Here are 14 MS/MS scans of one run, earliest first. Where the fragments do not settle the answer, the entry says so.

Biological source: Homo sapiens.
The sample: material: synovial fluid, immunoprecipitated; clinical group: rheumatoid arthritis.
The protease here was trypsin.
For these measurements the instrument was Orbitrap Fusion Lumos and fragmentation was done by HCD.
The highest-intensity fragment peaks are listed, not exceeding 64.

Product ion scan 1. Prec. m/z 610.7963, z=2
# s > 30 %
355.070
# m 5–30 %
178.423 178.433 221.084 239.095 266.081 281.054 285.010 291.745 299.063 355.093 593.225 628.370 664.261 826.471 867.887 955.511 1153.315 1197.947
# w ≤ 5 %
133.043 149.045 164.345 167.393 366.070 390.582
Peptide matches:
* VEKTVAPTEC[Carbamidomethyl]S: 90%
Mods: carbamidomethylation on C10
Theoretical neutral mass: 1219.5755 Da
Mass error: +2.1 ppm
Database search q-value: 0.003
Stretches of unproven order: V1-V5, P7-T8, C10-S11
Explained peaks: y_2 (266.081), y_5 (593.225), y_6 (664.261), b_6 (628.370), b_8 (826.471), b_9 (955.511), C(cam) immonium (133.043)

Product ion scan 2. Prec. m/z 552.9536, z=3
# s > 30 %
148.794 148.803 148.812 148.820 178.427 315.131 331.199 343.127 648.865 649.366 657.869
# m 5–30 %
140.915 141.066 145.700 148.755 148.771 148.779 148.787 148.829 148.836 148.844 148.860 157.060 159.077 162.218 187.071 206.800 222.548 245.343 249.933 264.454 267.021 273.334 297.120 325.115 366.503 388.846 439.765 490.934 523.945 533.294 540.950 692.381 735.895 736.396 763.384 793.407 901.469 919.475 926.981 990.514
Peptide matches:
* ADSS[Dehydrated]PVKAGVETTTPSK: 80%
* ADS[Dehydrated]SPVKAGVETTTPSK: 10%
Explained peaks under the best match: y_3 (331.199), y_5 (533.294), y_7 (763.384), y_9 (919.475), y_10 (990.514), y_13++ (657.869), y_14++ (692.381), y_15++ (735.895), y_15+++ (490.934), y_16++ (793.407), b_2 (187.071), b_4 (343.127), y_9-H2O (901.469), y_13-H2O++ (648.865), b_4-H2O (325.115), a_2 (159.077), a_4 (315.131), int SS[Dehydrated] (157.060), y_13-H2O++ 13C (649.366), y_15++ 13C (736.396)

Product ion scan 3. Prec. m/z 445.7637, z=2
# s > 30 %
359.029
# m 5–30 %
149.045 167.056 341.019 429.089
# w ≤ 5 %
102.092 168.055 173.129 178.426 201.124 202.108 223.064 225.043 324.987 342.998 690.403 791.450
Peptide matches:
* VTS[Formyl]TLTIK: 15%
* VTSTLT[Formyl]IK: 5%
* VTST[Formyl]LTIK: 5%
* VTSTLTIK[Formyl]: 5%
Explained peaks under the best match: y_6 (690.403), y_7 (791.450), b_2 (201.124), a_2 (173.129)

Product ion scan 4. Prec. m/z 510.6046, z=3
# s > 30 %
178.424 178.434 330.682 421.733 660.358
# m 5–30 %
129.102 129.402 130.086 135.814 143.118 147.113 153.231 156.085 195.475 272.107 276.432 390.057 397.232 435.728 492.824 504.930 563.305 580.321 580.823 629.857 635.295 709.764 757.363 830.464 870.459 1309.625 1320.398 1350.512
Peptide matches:
* C[Pyro-carbamidomethyl]KVSNKGLPSSIEK: 75%
Explained peaks: y_1 (147.113), y_5 (563.305), y_6 (660.358), y_6++ (330.682), y_8 (830.464), y_11++ (580.321), y_12++ (629.857), b_2 (272.107), b_7 (757.363), b_8 (870.459), b_8++ (435.728), y_1-H2O (129.102), y_1-NH3 (130.086), p-NH3+++ (504.930), y_11++ 13C (580.823)

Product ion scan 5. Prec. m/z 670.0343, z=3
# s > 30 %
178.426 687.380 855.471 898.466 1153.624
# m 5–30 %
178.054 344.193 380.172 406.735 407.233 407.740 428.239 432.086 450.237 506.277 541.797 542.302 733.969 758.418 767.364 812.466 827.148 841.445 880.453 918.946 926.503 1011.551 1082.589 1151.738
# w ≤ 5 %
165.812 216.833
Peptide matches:
* KINQEEVGLAAPAPTAR[Deamidated]NK: 85%
Mods: citrullination on R17
Theoretical neutral mass: 2007.0749 Da
Mass error: +3.1 ppm
Stretches of unproven order: K1-V7, P14-K19
Explained peaks: y_6 (687.380), y_6++ (344.193), y_7 (758.418), y_8 (855.471), y_8++ (428.239), y_9 (926.503), b_7 (841.445), b_8 (898.466), b_9 (1011.551), b_9++ (506.277), b_10 (1082.589), b_10++ (541.797), b_11 (1153.624), b_8-H2O (880.453), b_10++ 13C (542.302)

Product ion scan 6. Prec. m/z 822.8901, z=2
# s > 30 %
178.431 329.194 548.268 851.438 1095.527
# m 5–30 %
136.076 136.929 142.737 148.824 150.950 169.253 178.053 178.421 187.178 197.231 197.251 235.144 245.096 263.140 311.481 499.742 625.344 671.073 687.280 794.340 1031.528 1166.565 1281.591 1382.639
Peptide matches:
* YVTS[Formyl]APM[Oxidation]PEPQAPGR: 90%
Mods: formylation on S4 and oxidation on M7
Theoretical neutral mass: 1643.7614 Da
Mass error: +2.6 ppm
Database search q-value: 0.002
Stretches of unproven order: Y1-V2, P8-E9, P10-A12, P13-R15
Explained peaks: y_3 (329.194), y_6 (625.344), y_8 (851.438), y_9++ (499.742), y_10 (1095.527), y_10++ (548.268), y_11 (1166.565), y_12 (1281.591), y_13 (1382.639), b_2 (263.140), b_7 (794.340), y_10-CH4SO (1031.528), a_2 (235.144), int PM[Oxidation] (245.096), Y immonium (136.076)

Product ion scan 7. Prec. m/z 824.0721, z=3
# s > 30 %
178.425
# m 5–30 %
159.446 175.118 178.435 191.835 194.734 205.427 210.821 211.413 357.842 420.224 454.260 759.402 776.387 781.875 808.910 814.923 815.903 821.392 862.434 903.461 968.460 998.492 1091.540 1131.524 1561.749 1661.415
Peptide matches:
* SGKFTC[Carbamidomethyl]KVPGLYYFTYHASSR via the M+1 peak: 90%
Mods: carbamidomethylation on C6
Theoretical neutral mass: 2468.1947 Da
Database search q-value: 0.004
Stretches of unproven order: S1-F4, T5-V8, P9-Y12, T15-S20
Explained peaks: y_1 (175.118), y_7 (821.392), y_8 (968.460), y_9 (1131.524), y_13 (1561.749), b_4 (420.224), b_14-H2O++ (815.903)

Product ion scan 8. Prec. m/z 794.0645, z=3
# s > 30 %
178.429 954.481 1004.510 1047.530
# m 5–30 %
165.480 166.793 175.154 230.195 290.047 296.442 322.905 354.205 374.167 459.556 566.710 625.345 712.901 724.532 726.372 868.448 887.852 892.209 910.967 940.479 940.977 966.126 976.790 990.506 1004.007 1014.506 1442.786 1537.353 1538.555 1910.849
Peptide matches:
* ASQSVSS[Formyl]YLAWYQQKPGQAPR: 30%
Explained peaks: y_6 (625.345), y_15++ (910.967), y_16++ (954.481), y_17++ (1004.007), y_18++ (1047.530), b_4 (374.167), y_17++ 13C (1004.510)

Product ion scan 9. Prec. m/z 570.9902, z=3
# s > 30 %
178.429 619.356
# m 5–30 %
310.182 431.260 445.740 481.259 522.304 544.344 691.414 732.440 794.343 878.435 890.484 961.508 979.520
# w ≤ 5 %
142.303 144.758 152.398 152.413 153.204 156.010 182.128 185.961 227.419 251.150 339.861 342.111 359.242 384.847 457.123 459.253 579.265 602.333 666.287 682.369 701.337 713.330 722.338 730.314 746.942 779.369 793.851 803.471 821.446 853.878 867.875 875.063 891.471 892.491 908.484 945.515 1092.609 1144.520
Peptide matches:
* IHLIS[Formyl]TQSAIPYALR: 50%
* IHLIST[Formyl]QSAIPYALR: 25%
Explained peaks under the best match: y_3 (359.242), y_4 (522.304), y_5 (619.356), y_5++ (310.182), y_6 (732.440), y_7 (803.471), b_2 (251.150), b_7 (821.446), b_8 (908.484), b_9 (979.520), b_10 (1092.609), y_5-NH3 (602.333), b_8-H2O++ (445.740), b_9-H2O (961.508), b_9-H2O++ (481.259)

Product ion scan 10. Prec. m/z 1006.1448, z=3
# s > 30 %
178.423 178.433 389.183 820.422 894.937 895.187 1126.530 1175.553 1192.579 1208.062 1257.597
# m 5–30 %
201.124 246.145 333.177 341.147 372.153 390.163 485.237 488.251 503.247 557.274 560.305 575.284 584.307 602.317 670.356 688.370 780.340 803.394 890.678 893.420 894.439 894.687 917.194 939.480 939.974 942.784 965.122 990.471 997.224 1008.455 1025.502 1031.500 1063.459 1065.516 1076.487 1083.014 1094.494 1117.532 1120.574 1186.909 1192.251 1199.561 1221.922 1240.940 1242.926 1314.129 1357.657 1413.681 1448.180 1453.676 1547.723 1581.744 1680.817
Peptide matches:
* SSQSLVYSDGNTYLNWFQQRPGQ[Deamidated]SPR: 25%
* SSQSLVYSDGNTYLN[Deamidated]WFQQRPGQSPR: 20%
* SSQSLVYSDGN[Deamidated]TYLNWFQQRPGQSPR: 20%
* SSQSLVYSDGNTYLNWFQ[Deamidated]QRPGQSPR: 10%
Explained peaks under the best match: y_4 (488.251), y_15++ (939.974), y_17++ (1025.502), y_18++ (1083.014), y_19++ (1126.530), y_20++ (1208.062), y_21++ (1257.597), y_22++ (1314.129), y_23++ (1357.657), b_4 (390.163), b_5 (503.247), b_6 (602.317), y_19-H2O++ (1117.532), b_4-H2O (372.153), b_5-H2O (485.237), b_6-H2O (584.307)

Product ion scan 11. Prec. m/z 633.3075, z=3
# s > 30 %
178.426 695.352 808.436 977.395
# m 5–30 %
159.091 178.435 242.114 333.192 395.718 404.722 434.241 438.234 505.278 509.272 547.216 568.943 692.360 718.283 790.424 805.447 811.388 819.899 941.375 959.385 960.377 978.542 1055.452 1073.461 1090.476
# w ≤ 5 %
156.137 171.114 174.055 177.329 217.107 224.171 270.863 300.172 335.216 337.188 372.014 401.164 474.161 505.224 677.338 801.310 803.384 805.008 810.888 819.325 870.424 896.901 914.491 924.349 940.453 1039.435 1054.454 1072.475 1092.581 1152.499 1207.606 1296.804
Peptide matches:
* ASTPNGYDNGIIWATW[Trp->Kynurenin]K: 45%
* ASTPNGYDNGIIW[Trp->Kynurenin]ATWK: 45%
Explained peaks under the best match: y_2 (337.188), y_3 (438.234), y_4 (509.272), y_5 (695.352), y_6 (808.436), y_6++ (404.722), y_8 (978.542), y_9 (1092.581), y_10 (1207.606), y_14++ (819.899), y_15++ (870.424), b_10 (977.395), b_11 (1090.476), y_5-H2O (677.338), y_6-H2O (790.424), y_6-H2O++ (395.718), y_14-H2O++ (810.888), y_14-NH3++ (811.388), b_3-H2O (242.114), b_10-H2O (959.385), b_10-NH3 (960.377), b_11-H2O (1072.475), b_11-NH3 (1073.461), int GI (171.114), int IW (300.172), int PNGYD (547.216), W immonium (159.091)

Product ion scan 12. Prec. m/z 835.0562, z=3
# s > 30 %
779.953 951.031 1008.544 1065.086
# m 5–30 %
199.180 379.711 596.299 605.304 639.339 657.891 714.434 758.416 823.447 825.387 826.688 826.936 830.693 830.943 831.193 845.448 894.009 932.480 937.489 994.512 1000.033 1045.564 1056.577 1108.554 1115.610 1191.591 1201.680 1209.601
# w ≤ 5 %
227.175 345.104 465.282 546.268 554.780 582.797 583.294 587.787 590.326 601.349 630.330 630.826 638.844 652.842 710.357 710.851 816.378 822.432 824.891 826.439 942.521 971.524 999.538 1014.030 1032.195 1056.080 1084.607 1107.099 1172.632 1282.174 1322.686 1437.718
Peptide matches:
* KEPC[Carbamidomethyl]HEAPQGSATAAEPQPGDPAR via the M+2 peak: 25%
* PLDDLNNKKDSC[Carbamidomethyl]M[Oxidation]SNHTAEIGK: 5%
Explained peaks under the best match: y_11 (1108.554), y_11++ (554.780), y_12 (1209.601), y_12++ (605.304), y_11-NH3++ (546.268), y_12-H2O (1191.591), y_12-H2O++ (596.299)

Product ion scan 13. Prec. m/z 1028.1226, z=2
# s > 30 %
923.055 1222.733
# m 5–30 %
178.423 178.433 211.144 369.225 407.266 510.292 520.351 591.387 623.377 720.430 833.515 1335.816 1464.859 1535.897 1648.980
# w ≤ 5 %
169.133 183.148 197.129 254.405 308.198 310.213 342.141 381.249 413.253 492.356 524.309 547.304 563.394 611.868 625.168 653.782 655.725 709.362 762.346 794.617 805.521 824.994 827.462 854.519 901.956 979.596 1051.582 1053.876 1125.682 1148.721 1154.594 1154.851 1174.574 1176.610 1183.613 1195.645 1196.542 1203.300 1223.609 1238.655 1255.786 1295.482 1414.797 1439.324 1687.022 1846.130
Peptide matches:
* PLPVIAELPPKVSVFVPPR: 99%
Mods: none
Theoretical neutral mass: 2054.2292 Da
Mass error: +0.7 ppm
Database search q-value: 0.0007
Stretches of unproven order: P10-V16, P17-R19
Explained peaks: y_3 (369.225), y_10 (1125.682), y_11 (1222.733), y_11++ (611.868), y_12 (1335.816), y_13 (1464.859), y_14 (1535.897), y_15 (1648.980), y_15++ (824.994), y_17++ (923.055), y_18++ (979.596), b_2 (211.144), b_3 (308.198), b_4 (407.266), b_5 (520.351), b_6 (591.387), b_7 (720.430), b_8 (833.515), b_16 (1687.022), a_2 (183.148), a_5 (492.356), a_6 (563.394), a_8 (805.521), int PV-CO (169.133), int PV (197.129), int LPV (310.213), int PVIA (381.249), int PVIAE (510.292), int PVIAEL (623.377)

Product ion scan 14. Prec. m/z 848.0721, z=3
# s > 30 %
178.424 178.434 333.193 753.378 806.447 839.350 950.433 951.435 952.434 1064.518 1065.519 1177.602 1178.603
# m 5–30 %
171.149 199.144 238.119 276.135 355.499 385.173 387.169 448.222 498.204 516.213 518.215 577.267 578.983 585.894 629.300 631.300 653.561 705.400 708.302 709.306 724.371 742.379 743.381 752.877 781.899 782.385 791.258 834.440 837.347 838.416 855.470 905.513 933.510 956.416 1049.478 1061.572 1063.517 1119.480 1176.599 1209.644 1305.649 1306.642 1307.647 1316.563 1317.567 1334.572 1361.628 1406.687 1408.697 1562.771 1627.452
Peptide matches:
* VVTFC[Carbamidomethyl]DYAYNTFQVT[Formyl]TGGMVLK: 25%
* VVTFC[Carbamidomethyl]DYAYNTFQVTTGGMVLK[Formyl]: 10%
Explained peaks under the best match: y_7 (705.400), y_8 (834.440), y_9 (933.510), y_10 (1061.572), b_2 (199.144), b_8 (956.416), b_9 (1119.480), b_11 (1334.572), y_13-NH3 (1406.687), b_11-H2O (1316.563), a_2 (171.149), b_11-H2O 13C (1317.567)